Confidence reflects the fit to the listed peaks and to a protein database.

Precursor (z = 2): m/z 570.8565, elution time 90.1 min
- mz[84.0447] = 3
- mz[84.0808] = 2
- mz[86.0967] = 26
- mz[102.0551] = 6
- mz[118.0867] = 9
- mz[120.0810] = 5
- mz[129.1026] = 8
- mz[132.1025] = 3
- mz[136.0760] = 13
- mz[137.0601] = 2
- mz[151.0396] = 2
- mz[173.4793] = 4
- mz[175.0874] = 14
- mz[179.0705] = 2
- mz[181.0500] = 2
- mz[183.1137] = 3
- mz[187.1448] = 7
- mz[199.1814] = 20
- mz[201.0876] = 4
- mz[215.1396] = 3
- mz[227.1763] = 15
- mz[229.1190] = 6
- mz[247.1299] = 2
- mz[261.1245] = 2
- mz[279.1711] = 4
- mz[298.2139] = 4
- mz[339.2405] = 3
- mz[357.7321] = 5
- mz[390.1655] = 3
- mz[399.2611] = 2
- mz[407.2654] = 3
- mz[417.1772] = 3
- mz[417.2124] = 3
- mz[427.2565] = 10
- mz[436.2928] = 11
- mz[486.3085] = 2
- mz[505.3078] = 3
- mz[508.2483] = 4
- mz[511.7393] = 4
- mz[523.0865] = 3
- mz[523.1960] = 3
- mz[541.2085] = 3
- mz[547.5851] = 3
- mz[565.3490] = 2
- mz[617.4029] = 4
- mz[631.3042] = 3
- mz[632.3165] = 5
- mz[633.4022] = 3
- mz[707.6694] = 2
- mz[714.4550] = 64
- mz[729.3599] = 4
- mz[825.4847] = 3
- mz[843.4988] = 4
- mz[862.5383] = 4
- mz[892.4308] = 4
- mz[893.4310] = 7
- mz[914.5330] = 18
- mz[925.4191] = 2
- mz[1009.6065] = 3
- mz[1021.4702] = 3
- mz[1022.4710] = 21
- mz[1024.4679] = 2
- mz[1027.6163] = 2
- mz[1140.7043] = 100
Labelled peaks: 1140.7043 = parent+, 714.4550 = y6+, 86.0967 = imm(L/I), 199.1814 = a2+, 914.5330 = y8+, 227.1763 = b2+, 436.2928 = internal PPLK, 427.2565 = b4+, 102.0551 = imm(E), 120.0810 = imm(F), 357.7321 = y6++, 298.2139 = b3+, 843.4988 = y7+, 862.5383 = b8+, 279.1711 = y2+, 617.4029 = y5+, 84.0447 = imm(E-H2O), 339.2405 = internal PLK, 132.1025 = y1+, 505.3078 = b9++, 1009.6065 = b9+, 825.4847 = y7-H2O+, 407.2654 = y3+, 84.0808 = imm(K-NH3), 486.3085 = internal PLKF, 1027.6163 = y9+, 399.2611 = a4+
Peptide: LLAEPPLKFL
Reliability: firm, 99%
PTMs: none; Monoisotopic mass: 1139.6954 Da; Intensity explained: 66%; Bonds covered: 8 of 9; Taxon: Homo sapiens

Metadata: Sample organism: Homo sapiens. Conditions of this sample: run type: fraction series; strain: SK-N-MC expressing HLA-A*02:01; material: cells; health: Ewing sarcoma; treatment: untreated; extract: HLA class I peptides (bb7.2 immunoprecipitation); fraction: 10. These peptides were analyzed without prior protease digestion. Instrument | Orbitrap Fusion.